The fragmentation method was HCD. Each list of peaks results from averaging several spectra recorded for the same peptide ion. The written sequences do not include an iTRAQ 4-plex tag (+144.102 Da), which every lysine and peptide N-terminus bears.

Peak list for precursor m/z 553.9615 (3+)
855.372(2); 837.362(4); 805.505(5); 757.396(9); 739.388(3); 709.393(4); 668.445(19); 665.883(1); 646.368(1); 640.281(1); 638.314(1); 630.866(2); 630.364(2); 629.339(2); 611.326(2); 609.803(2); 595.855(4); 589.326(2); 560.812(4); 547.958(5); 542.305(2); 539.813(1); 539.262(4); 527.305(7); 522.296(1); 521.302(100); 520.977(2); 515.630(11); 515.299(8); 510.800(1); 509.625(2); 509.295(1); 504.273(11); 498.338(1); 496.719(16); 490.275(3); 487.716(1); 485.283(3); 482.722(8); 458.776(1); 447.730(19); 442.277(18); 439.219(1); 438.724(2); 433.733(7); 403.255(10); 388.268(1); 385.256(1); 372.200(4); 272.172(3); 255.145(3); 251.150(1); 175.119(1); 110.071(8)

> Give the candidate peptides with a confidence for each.
SAS(ph)LGSQHLLGLPR
Probability correct: 0.90
Not ruled out: S(ph)ASLGSQHLLGLPR (confidence 0.10)
The peaks do not settle the modification site.

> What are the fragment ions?
y1 175.12, y2 272.17, y3 385.26, y4 442.28, y6 668.45, y7 805.51, y7^2+ 403.26, y9^2+ 510.80, y11^2+ 595.86, b5 640.28, b7 855.37, b8^2+ 496.72, b10^2+ 609.80, b11^2+ 638.31, y2-NH3 255.15, y8-NH3^2+ 458.78, y12-H3PO4^2+ 630.36, y13-H3PO4^2+ 665.88, b3-H3PO4 372.20, b4-H3PO4 485.28, b5-H3PO4 542.31, b6-H3PO4 629.34, b7-H3PO4 757.40, b7-H2O 837.36, b8-H3PO4^2+ 447.73, b8-H2O^2+ 487.72, b9-H3PO4^2+ 504.27, b10-H3PO4^2+ 560.81, b11-H3PO4^2+ 589.33, parent-H3PO4^3+ 521.30, parent-H2O^3+ 547.96, int HL 251.15, H immonium 110.07, y12-H3PO4^2+ isotope 630.87

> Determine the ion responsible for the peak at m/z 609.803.
For m/z 609.803, the assignment is b10^2+: the first 10 residues (SASLGSQHLL), charge 2+.

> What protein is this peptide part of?
Netrin receptor UNC5B (Unc5b, Q8K1S3), residues 526 to 539.